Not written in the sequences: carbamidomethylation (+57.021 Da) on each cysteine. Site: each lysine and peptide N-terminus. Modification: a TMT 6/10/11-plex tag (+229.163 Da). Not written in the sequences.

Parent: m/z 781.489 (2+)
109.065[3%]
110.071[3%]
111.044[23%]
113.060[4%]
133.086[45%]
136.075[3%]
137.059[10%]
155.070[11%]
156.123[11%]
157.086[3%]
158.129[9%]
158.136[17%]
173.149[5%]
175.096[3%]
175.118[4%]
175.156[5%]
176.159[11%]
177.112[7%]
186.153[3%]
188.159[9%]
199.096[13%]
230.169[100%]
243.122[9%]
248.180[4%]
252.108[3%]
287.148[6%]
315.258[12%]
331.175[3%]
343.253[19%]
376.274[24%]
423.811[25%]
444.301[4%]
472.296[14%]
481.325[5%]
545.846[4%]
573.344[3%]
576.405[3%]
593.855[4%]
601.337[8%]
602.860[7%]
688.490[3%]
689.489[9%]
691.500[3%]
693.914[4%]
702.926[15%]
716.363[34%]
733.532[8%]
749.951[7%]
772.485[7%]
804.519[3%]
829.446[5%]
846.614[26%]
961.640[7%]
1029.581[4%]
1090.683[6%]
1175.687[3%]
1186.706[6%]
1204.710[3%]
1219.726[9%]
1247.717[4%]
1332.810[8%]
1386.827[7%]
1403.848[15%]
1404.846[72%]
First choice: LEEDLKK
Probability correct: 85%
Other possibilities: IEEDLKK, 15%
Calculated monoisotopic mass: 1560.9695 Da | Explained intensity: 42% | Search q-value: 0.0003 | Residues whose order the peaks leave open: none
Ions assigned (first sequence):
- 230.169: intact tag
- 716.363: b4
- 846.614: y3
- 376.274: y1
- 343.253: b1
- 472.296: b2
- 315.258: a1
- 1219.726: y6
- 733.532: y2
- 601.337: b3
- 772.485: p-H2O++
- 961.640: y4
- 1090.683: y5
- 1186.706: b6
- 481.325: y4++
- 829.446: b5
- 593.855: b6++
- 444.301: a2
- 545.846: y5++
- 573.344: a3

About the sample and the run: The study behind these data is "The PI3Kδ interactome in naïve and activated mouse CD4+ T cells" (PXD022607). This one is from Mus musculus. Conditions of this sample: material: CD4+ T cell blasts; extract: streptavidin affinity purification; mixed: p110δ-AviTag vs control pull-down, unstimulated vs TCR-stimulated. The protease used was trypsin. These are HCD spectra acquired on Q Exactive Plus.